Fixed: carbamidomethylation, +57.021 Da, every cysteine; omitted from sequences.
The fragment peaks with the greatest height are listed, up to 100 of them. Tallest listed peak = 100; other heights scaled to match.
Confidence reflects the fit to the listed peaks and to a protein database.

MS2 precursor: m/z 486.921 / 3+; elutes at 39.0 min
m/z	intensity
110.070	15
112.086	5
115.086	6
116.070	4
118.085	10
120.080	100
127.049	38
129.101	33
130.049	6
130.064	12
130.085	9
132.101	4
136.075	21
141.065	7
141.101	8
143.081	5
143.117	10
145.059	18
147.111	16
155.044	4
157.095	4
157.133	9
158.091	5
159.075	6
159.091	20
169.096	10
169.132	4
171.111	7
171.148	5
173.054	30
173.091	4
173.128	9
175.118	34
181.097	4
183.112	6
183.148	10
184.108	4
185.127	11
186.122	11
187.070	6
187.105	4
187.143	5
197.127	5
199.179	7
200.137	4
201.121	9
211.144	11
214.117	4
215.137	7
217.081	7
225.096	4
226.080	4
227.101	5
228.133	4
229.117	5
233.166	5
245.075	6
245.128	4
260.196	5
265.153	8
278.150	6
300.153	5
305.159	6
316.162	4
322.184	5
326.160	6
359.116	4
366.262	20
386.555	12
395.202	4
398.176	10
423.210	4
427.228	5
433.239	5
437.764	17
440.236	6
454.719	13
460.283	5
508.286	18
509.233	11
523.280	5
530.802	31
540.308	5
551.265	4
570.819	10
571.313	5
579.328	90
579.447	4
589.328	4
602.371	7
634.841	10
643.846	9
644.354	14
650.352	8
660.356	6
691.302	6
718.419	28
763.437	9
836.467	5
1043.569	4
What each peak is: [(112.09, "Imm-R-NH3"), (120.08, "Imm-F"), (145.06, "a2"), (155.04, "b2-H2O"), (158.09, "y1-NH3"), (159.09, "Imm-W"), (169.10, "internal SV-H2O"), (173.05, "b2"), (173.13, "internal IS-CO"), (175.12, "y1"), (183.11, "internal IS-H2O"), (183.15, "internal PI-CO"), (187.11, "internal SV"), (201.12, "internal IS"), (211.14, "internal PI"), (217.08, "internal DE-CO"), (227.10, "internal EP"), (245.08, "internal DE"), (305.16, "y2-NH3"), (322.18, "y2"), (386.56, "y9^3"), (437.76, "y7^2"), (440.24, "internal PWR"), (508.29, "y4"), (530.80, "y8^2"), (570.82, "y9-NH3^2"), (579.33, "y9^2"), (634.84, "y10-H2O^2"), (643.85, "y10^2"), (718.42, "y6"), (1043.57, "y8-NH3")]
Top candidate: GDEPWRPISVFR, high
PTMs: none
Bond coverage: 8 of 11
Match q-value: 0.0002
Residues the ladder does not order: G1-D2, P7-I8, S9-V10

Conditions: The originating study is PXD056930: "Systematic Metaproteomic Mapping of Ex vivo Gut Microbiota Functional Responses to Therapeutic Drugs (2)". Conditions of this sample: organism: human gut metagenome; material: feces (ex vivo cultured gut microbiota). The digest was prepared with trypsin. Fragmentation was carried out by HCD, with Orbitrap Exploris 480 as the instrument.